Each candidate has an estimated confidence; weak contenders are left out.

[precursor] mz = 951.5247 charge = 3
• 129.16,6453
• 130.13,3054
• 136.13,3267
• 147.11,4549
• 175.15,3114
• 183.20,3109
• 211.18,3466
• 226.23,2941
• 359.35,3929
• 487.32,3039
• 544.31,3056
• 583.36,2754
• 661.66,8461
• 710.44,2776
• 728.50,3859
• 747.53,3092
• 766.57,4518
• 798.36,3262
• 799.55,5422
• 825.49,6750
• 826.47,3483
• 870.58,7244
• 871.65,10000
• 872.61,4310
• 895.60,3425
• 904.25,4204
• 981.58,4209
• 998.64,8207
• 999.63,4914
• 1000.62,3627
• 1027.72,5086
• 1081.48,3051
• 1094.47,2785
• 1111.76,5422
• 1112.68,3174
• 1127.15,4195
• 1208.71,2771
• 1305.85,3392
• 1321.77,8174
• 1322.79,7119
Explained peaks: 129.16 is y1-H2O; 147.11 is y1; 226.23 is b2-H2O; 487.32 is y4; 583.36 is y5-NH3; 661.66 is y12++ or b18+++; 710.44 is y6-H2O; 728.50 is y6; 766.57 is b14++; 799.55 is y7; 870.58 is y8; 871.65 is b16++; 998.64 is y9; 999.63 is y9 13C; 1027.72 is b19++; 1111.76 is y10; 1112.68 is y10 13C; 1127.15 is b21++; 1321.77 is y12; 1322.79 is y12 13C
Leading candidate: DKNLMNSGAKETLEPLIQAAQLLQVK (strong)
PTMs: none | Calculated mass: 2851.5477 Da | Precursor error: +1.6 ppm | Intensity explained: 60% | Neutral mass: 2851.552 Da | Residues whose order the peaks leave open: D1-E14, P15-L16, L23-V25

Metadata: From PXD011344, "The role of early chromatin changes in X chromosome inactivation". Material from Mus musculus was analysed. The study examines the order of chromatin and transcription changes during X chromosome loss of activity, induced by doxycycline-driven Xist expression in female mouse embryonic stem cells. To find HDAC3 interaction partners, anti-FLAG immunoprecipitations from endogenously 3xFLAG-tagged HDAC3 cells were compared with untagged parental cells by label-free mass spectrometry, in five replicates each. Sample conditions: strain: TX1072 female embryonic stem cell line or derived clone; material: embryonic stem cell nuclear extract; extract: anti-FLAG immunoprecipitation, on-bead digest. Protease: trypsin. Acquisition details: instrument Orbitrap Fusion, fragmentation HCD. MS2 resolution: low (0.5 m/z tolerance).